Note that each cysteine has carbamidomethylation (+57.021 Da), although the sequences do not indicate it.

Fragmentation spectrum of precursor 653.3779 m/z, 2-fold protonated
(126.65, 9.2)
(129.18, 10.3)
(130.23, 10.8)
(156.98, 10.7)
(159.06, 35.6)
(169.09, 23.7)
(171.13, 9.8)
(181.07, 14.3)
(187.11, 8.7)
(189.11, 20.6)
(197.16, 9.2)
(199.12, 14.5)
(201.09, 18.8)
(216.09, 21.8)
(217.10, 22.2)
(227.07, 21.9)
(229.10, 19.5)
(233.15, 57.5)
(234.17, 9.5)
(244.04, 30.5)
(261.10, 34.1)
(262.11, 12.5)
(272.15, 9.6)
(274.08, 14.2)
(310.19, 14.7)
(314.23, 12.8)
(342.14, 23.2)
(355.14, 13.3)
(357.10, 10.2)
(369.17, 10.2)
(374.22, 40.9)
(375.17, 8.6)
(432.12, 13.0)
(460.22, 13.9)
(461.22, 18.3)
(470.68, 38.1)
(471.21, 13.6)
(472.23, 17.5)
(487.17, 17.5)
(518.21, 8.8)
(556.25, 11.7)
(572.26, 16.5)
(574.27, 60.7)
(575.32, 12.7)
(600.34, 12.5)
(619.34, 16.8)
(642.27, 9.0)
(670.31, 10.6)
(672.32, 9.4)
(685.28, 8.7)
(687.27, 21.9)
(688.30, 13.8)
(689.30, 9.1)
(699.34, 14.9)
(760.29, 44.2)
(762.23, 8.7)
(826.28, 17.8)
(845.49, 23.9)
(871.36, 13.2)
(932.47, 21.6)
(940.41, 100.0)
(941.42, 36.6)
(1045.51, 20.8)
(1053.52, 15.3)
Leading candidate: M[+15.9949]LLSPEFLLVK, probability 99%
Cleavages seen: 5 of 10
Precursor neutral mass: 1304.741 Da
Order taken from the database: M1-L2, P5-E6, L8-K11
Fragment assignments: y2-NH3 (229.10), a2 (233.15), b2 (261.10), y5²⁺ (310.19), b3 (374.22), b3 isotope (375.17), b4 (461.22), y4 (472.23), y5 (619.34), b6 (687.27), y7 (845.49), y8 (932.47), y9 (1045.51)

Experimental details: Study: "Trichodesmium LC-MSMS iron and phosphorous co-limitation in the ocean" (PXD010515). Taxon: Trichodesmium erythraeum IMS101. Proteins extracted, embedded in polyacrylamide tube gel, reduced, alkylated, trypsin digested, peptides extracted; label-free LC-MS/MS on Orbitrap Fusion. Digested with trypsin. Data were collected on Orbitrap Fusion. The fragment scans are low resolution (about ±0.5 m/z).